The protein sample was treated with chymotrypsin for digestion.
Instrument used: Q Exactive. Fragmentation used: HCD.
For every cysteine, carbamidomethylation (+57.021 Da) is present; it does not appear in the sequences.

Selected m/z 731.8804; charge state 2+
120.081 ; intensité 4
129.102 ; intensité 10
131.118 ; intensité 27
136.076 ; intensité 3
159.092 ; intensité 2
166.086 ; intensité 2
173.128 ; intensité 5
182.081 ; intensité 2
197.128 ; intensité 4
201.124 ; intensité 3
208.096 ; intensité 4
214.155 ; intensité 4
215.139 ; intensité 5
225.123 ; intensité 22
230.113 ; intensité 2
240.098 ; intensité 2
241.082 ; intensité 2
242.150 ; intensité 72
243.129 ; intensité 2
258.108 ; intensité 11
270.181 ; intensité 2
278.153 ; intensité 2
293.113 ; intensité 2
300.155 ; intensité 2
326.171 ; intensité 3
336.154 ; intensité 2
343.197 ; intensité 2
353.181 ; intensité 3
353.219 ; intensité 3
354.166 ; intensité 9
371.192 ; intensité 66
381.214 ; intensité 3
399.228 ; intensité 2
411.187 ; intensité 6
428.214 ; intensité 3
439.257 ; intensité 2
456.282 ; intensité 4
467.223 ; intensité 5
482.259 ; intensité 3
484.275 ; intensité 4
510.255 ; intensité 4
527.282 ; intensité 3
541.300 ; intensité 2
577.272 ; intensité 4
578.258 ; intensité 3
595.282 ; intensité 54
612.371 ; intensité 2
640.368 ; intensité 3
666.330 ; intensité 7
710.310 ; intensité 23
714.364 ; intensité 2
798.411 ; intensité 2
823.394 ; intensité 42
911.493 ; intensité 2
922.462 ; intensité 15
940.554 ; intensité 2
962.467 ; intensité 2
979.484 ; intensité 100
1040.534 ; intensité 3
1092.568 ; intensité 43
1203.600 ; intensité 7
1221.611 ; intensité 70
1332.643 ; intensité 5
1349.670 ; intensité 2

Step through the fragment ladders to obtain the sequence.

The precursor appears at m/z 731.8804 with charge 2+; its neutral mass is 1461.746 Da.

y ions, from the C-terminus, starting at water plus a proton (19.018):
y1 182.081: +163.063 = Y
y3 467.223: +285.142 = a gap, perhaps E + R, or V + W
y4 595.282: +128.059 = Q
y5 710.310: +115.028 = D
y6 823.394: +113.084 = L/I
y7 922.462: +99.068 = V
y8 979.484: +57.022 = G
y9 1092.568: +113.084 = L/I
y10 1221.611: +129.043 = E
y11 1349.670: +128.059 = Q
Last y ion to whole peptide (MH+): 113.08 = L/I

b ladder, read from the N-terminal end, beginning with a proton (1.007):
b2 242.150: +241.143 = a gap, perhaps L/I + Q
b3 371.192: +129.042 = E
b4 484.275: +113.083 = L/I
b5 541.300: +57.025 = G
b6 640.368: +99.068 = V

Combined: LQELGVLDQ<gap 285.142>Y. These steps give only the mass of each gap. Any L could be I.

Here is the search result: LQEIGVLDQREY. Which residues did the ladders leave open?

RE accounts for the 285.142 gap (calc. 285.144).
Its calculated mass is 1461.746 Da, and the precursor gives 1461.746.

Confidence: very high
Fragment assignments: 182.081 [y1] | 467.223 [y3] | 595.282 [y4] | 710.310 [y5] | 823.394 [y6] | 922.462 [y7] | 979.484 [y8] | 1092.568 [y9] | 1221.611 [y10] | 1349.670 [y11] | 242.150 [b2] | 371.192 [b3] | 484.275 [b4] | 541.300 [b5] | 640.368 [b6] | 293.113 [y2-H2O] | 577.272 [y4-H2O] | 578.258 [y4-NH3] | 1203.600 [y10-H2O] | 1332.643 [y11-NH3] | 666.330 [y11-H2O²⁺] | 225.123 [b2-NH3] | 353.181 [b3-H2O] | 354.166 [b3-NH3] | 214.155 [a2] | 343.197 [a3] | 456.282 [a4] | 612.371 [a6] | 230.113 [internal-QE-CO] | 240.098 [internal-QE-H2O] | 258.108 [internal-QE] | 270.181 [internal-IGV] | 300.155 [internal-EIG] | 428.214 [internal-QEIG] | 136.076 [imm(Y)]